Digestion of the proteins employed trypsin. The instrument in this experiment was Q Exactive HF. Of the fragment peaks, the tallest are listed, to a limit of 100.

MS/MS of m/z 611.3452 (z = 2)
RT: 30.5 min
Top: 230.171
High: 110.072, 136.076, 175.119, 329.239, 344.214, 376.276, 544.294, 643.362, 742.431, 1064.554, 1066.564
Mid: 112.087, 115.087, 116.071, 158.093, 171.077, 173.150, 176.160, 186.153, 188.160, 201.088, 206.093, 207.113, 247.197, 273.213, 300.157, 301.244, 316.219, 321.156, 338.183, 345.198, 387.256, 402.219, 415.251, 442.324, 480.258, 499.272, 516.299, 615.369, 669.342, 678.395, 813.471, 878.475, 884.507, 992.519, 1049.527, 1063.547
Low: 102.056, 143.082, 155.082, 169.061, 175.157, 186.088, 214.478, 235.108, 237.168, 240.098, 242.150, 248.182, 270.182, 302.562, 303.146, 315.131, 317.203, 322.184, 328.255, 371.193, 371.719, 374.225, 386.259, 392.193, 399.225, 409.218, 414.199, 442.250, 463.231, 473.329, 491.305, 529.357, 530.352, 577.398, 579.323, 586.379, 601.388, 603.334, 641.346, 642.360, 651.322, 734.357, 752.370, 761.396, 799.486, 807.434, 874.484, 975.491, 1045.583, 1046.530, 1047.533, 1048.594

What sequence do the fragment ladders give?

The neutral mass of the precursor (m/z 611.3452, 2+) is 1220.676 Da.

Series: y; read from: C-terminus; start: water plus a proton (19.018):
y1 175.119: +156.101 = R
y2 338.183: +163.064 = Y
y3 409.218: +71.035 = A
y4 480.258: +71.040 = A
y5 579.323: +99.065 = V
y6 678.395: +99.072 = V
y7 807.434: +129.039 = E
y8 878.475: +71.041 = A
Remaining mass between the last y ion and MH+: 343.21 = N with the terminal +229.16

b-ion ladder, read starting at the N-terminus, from a single proton (1.007):
b1 344.214: +343.207 = N with the terminal +229.16
b2 415.251: +71.037 = A
b3 544.294: +129.043 = E
b4 643.362: +99.068 = V
b5 742.431: +99.069 = V
b6 813.471: +71.040 = A
b7 884.507: +71.036 = A
MH+ - H2O - last b ion: 319.17 = maybe R + Y; order not shown

We match the spectrum to (+229.16)-NAEVVAAYR, calculated mass 1220.672 Da.

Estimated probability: 0.99
Peak assignments: {"immonium E": 102.056, "immonium R-NH3": 112.087, "immonium Y": 136.076, "y1-NH3": 158.093, "y1": 175.119, "intact tag": 230.171, "int. VAA": 242.150, "int. VVA": 270.182, "int. AEV": 300.157, "a1": 316.219, "y2-NH3": 321.156, "y2": 338.183, "b1": 344.214, "a2": 387.256, "y3-NH3": 392.193, "int. AEVV": 399.225, "y3": 409.218, "b2": 415.251, "y4-NH3": 463.231, "y4": 480.258, "a3": 516.299, "b3": 544.294, "y5": 579.323, "a4": 615.369, "b4": 643.362, "y6": 678.395, "b5": 742.431, "y7": 807.434, "b6": 813.471, "y8": 878.475, "b7": 884.507}